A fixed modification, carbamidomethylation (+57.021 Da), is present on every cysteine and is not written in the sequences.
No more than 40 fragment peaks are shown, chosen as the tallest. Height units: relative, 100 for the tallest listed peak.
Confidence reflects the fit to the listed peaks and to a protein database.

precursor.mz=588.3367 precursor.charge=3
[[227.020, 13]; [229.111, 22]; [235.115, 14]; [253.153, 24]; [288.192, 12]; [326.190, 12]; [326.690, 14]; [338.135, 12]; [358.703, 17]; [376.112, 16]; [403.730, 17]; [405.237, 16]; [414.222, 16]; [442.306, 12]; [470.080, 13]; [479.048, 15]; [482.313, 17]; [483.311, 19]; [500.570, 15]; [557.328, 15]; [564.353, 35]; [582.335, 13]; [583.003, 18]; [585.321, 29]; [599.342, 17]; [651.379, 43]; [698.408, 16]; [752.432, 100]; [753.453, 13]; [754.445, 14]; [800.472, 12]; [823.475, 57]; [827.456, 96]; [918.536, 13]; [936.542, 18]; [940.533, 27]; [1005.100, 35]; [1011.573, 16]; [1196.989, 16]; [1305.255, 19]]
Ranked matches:
- LDIKDIELATSYLIR, probability 99%
PTMs: none
Theoretical neutral mass: 1761.9877 Da
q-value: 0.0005
Protein: Large ribosomal subunit protein bL27m (MRP7, P12687)
Organism: Saccharomyces cerevisiae
Fragment annotation:
y6	752.43
b7	827.46
y7	823.48
y5	651.38
y4	564.35
b5	585.32
b8	940.53
y8	936.54
y7-NH3²⁺	403.73
b9	1011.57
b7²⁺	414.22
b6	698.41
a5	557.33
y8-H2O	918.54
precursor-H2O³⁺	582.34
y5²⁺	326.19

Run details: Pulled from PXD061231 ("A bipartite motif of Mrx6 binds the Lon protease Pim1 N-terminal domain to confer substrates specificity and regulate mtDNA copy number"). Taxon: Saccharomyces cerevisiae. Conditions of this sample: material: mitochondria. Protein digestion was performed with trypsin. Instrument = impact II. Processing: isotope clusters collapsed and converted to charge 1; other peaks left as measured.